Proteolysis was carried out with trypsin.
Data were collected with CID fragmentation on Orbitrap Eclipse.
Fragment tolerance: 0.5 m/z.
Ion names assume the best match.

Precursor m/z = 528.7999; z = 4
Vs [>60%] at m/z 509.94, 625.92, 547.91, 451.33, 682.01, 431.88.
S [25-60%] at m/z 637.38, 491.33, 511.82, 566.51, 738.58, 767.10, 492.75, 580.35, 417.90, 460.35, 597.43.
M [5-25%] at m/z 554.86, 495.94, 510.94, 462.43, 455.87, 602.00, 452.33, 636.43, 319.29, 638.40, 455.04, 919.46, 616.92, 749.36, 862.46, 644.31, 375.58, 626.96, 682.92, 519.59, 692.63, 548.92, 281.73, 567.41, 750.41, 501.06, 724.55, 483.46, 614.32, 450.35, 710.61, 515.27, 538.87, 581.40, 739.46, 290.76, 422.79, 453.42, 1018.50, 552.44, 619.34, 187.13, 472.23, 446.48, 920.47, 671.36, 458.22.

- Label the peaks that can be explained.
  451.33 [y1]; 580.35 [y2]; 290.76 [y2(2+)]; 637.38 [y3]; 319.29 [y3(2+)]; 455.87 [y5(2+)]; 491.33 [y6(2+)]; 547.91 [y7(2+)]; 597.43 [y8(2+)]; 625.92 [y9(2+)]; 749.36 [b8]; 862.46 [b9]; 431.88 [b9(2+)]; 919.46 [b10]; 460.35 [b10(2+)]; 1018.50 [b11]; 509.94 [b11(2+)]; 566.51 [b12(2+)]; 602.00 [b13(2+)]; 682.01 [b14(2+)]; 738.58 [b15(2+)]; 767.10 [b16(2+)]; 619.34 [y3-H2O]; 616.92 [y9-H2O(2+)]; 422.79 [b9-H2O(2+)]; 501.06 [b11-H2O(2+)]; 375.58 [b8(2+) or y4(2+)]; 452.33 [y1 M+1]; 581.40 [y2 M+1]; 638.40 [y3 M+1]; 920.47 [b10 M+1]

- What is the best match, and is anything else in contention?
  VAHALAEGLGVIAC[Carbamidomethyl]IGEK[TMTpro] (99%)

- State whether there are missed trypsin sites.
  Missed cleavages: none.